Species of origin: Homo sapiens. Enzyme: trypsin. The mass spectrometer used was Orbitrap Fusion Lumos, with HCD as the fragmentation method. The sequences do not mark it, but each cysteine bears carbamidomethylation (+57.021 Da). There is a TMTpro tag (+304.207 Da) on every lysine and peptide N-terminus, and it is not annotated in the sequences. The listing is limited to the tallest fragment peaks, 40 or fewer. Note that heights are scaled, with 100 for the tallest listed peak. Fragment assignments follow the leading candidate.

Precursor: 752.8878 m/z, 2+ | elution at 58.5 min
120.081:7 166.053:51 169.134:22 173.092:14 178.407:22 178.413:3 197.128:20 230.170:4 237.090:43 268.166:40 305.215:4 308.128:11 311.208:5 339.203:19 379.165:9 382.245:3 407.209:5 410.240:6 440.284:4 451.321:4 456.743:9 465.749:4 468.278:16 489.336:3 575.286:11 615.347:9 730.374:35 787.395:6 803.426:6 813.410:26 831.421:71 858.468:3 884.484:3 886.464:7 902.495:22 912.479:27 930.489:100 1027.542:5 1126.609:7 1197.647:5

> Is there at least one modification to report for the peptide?
Yes, specifically oxidation on M11.

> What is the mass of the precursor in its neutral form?
Take the m/z, subtract 1.00728, multiply what remains by 2, and you get 1503.761 Da.

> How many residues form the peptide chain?
The peptide has 11 residues.

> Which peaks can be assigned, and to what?
166.053 (y1+ +M[Oxidation]); 237.090 (y2+ +A); 308.128 (y3+ +A); 379.165 (y4+ +A); 575.286 (y6+ +PV); 468.278 (b1+ +Y); 615.347 (b2+ +F); 730.374 (b3+ +D); 831.421 (b4+ +T); 930.489 (b5+ +V); 1027.542 (b6+ +P); 1126.609 (b7+ +V); 1197.647 (b8+ +A); 173.092 (y2-CH4SO+); 813.410 (b4-H2O+); 912.479 (b5-H2O+); 440.284 (a1+); 803.426 (a4+); 902.495 (a5+); 169.134 (internal VP-CO); 197.128 (internal VP); 268.166 (internal PVA); 339.203 (internal PVAA); 410.240 (internal PVAAA); 120.081 (imm(F)); 305.215 (tag ion)

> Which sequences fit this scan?
1. YFDTVPVAAAM[Oxidation] 0.99

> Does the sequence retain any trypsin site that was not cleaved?
Missed cleavages: none.

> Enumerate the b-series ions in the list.
b1, b2, b3, b4, b5, b6, b7 and b8.